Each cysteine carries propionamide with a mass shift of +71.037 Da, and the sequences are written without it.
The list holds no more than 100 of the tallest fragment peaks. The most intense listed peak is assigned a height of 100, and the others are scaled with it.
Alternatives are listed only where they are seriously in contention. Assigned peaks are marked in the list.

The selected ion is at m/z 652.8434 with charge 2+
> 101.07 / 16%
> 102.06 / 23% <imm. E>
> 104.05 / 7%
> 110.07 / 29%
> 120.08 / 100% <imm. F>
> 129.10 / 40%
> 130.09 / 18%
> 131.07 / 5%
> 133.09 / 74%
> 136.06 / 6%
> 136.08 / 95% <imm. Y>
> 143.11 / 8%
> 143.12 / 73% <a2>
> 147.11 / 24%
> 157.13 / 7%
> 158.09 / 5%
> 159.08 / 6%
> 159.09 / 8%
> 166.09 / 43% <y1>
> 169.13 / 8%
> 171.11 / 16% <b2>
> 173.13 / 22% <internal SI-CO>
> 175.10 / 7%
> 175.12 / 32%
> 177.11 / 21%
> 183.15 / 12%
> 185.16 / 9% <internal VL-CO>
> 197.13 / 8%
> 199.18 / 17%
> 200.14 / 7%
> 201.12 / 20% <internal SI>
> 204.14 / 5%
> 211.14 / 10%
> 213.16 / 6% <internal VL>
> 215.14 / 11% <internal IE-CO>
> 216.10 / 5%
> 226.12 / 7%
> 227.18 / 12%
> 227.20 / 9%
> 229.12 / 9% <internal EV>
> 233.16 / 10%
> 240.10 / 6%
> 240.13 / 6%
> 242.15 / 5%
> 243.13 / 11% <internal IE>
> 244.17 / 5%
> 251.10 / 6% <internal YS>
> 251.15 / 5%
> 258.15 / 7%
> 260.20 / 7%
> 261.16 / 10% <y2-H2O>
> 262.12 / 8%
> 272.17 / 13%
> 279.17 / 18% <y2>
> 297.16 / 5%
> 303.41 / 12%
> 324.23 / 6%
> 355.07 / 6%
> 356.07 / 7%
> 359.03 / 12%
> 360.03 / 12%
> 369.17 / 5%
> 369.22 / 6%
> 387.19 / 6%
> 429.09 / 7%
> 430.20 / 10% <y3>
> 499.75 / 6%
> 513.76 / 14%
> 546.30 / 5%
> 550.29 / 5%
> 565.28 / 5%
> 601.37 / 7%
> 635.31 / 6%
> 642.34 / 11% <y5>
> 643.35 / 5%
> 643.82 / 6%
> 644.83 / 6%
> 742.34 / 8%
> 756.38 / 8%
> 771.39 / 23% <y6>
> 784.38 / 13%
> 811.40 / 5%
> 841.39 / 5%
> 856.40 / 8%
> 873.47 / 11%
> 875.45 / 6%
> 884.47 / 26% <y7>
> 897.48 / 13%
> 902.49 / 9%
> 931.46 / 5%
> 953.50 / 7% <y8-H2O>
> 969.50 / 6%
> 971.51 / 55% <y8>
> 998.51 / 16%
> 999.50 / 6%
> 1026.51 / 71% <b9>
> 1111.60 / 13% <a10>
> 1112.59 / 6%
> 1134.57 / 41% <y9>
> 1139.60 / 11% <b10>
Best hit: GLYSIEVLELF with a sodium ion in place of a proton (+21.982 Da); the site is not settled (90%)
Taxon: Homo sapiens
Observed mass: 1303.672 Da

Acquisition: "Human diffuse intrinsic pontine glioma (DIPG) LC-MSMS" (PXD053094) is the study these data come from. Species sampled: Homo sapiens. Conditions of this sample: material: anti-Flag immunoprecipitate from whole-cell lysate; extract: Flag affinity pull-down, SDS-PAGE gel bands. Cleavage enzyme: trypsin. The peptide ions were fragmented by HCD; the mass spectrometer was Q Exactive HF.